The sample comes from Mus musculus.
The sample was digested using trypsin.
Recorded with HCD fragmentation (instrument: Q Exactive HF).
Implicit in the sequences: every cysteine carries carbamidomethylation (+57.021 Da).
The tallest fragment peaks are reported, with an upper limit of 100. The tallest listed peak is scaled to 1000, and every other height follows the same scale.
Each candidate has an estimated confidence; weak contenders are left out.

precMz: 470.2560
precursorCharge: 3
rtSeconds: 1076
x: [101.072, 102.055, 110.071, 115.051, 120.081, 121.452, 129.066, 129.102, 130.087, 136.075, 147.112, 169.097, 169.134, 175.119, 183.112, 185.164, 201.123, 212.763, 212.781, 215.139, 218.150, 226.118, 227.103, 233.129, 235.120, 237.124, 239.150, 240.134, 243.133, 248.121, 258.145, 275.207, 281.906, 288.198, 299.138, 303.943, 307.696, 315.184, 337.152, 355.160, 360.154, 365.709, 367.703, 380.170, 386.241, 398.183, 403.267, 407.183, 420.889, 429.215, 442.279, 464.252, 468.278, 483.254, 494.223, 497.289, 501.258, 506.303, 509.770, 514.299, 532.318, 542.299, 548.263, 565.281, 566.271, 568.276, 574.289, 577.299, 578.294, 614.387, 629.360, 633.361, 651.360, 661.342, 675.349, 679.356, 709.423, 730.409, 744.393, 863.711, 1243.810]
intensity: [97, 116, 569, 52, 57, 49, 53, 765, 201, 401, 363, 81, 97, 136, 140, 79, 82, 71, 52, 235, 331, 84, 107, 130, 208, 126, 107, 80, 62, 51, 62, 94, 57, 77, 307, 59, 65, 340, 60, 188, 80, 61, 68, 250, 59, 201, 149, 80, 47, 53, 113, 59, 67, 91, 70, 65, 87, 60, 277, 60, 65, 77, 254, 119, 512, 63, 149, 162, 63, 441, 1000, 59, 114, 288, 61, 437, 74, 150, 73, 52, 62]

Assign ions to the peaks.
[(101.072, "imm. Q"), (102.055, "imm. E"), (110.071, "imm. H"), (129.102, "y1-18"), (130.087, "y1-17"), (136.075, "imm. Y"), (147.112, "y1"), (169.097, "int(PA)"), (215.139, "int(LT)"), (227.103, "int(PE)"), (235.120, "b2"), (248.121, "b4(2+)"), (258.145, "y4-17(2+)"), (275.207, "y2"), (315.184, "y5(2+)"), (337.152, "int(PEQ-18)"), (355.160, "int(PEQ)"), (365.709, "y6(2+)"), (380.170, "b3-18"), (386.241, "y3-17"), (398.183, "b3"), (403.267, "y3"), (429.215, "int(PYPA)"), (464.252, "precursor-18(3+)"), (483.254, "int(PEQK)"), (497.289, "y9-18(2+)"), (514.299, "y4-18"), (542.299, "int(PYPAL)"), (548.263, "b5-18"), (566.271, "b5"), (629.360, "y5"), (651.360, "a6"), (661.342, "b6-18"), (679.356, "b6"), (730.409, "y6")]

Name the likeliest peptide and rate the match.
HPYPALTPEQKK
Probability: 0.99

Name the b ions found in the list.
b2, b3, b4, b5 and b6.

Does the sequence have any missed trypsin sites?
After K11; 1 in total.

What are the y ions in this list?
y1, y2, y3, y5 and y6.